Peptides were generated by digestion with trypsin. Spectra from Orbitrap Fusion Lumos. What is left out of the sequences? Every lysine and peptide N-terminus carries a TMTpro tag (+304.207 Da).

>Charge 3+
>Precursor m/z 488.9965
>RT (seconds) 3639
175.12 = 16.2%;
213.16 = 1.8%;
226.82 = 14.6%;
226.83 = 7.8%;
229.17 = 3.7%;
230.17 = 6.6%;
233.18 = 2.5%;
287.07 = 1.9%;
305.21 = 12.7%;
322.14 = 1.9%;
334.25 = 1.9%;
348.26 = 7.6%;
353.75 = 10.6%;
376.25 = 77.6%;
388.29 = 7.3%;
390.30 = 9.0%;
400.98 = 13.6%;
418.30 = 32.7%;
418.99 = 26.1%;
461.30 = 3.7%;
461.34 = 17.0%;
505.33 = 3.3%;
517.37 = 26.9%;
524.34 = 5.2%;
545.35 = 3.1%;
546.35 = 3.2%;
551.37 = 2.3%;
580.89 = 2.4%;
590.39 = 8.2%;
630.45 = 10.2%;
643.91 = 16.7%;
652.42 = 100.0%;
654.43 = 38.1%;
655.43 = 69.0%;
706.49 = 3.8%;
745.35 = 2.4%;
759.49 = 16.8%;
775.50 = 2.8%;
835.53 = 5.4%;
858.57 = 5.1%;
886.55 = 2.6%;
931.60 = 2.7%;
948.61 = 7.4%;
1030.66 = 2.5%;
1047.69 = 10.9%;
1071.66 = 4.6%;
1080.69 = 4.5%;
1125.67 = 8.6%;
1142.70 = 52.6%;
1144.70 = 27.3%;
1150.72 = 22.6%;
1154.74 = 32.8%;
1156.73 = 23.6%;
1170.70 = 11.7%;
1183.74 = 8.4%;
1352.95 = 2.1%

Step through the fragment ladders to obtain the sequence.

The 3+ precursor at m/z 488.9965 corresponds to a neutral mass of 1463.968 Da.

y series, C-terminal end first, starting from the mass of water plus a proton (19.018):
y1 175.12: +156.10 = R
y3 706.49: +531.37 = a mass that would fit K(+304.21) + V
y4 835.53: +129.04 = E
y5 948.61: +113.08 = L/I
y6 1047.69: +99.08 = V
Remainder from the last y ion to MH+: 417.28 = L/I with the terminal +304.21

Take a proton (1.007) as the start and read the b series from the N-terminus:
b1 418.30: +417.29 = L/I with the terminal +304.21
b2 517.37: +99.07 = V
b3 630.45: +113.08 = L/I
b4 759.49: +129.04 = E
b5 858.57: +99.08 = V
From the final b ion to the full peptide (MH+, water subtracted): 588.39 = a mass that would fit K(+304.21) + R

Joining the ladders at b 858.57 and y 175.12: 432.29 = K(+304.21)

Sequence matched: IVIEVKR (theoretical mass 1463.968 Da). Note that the steps do not separate L from I.

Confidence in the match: 99%
Interpreted peaks: 418.30 b1+, 517.37 b2+, 759.49 b4+, 175.12 y1+, 305.21 whole tag, 1047.69 y6+, 353.75 y3++, 630.45 b3+, 390.30 a1+, 590.39 y2-NH3+, 948.61 y5+, 835.53 y4+, 524.34 y6++, 858.57 b5+, 706.49 y3+, 931.60 y5-NH3+, 1030.66 y6-NH3+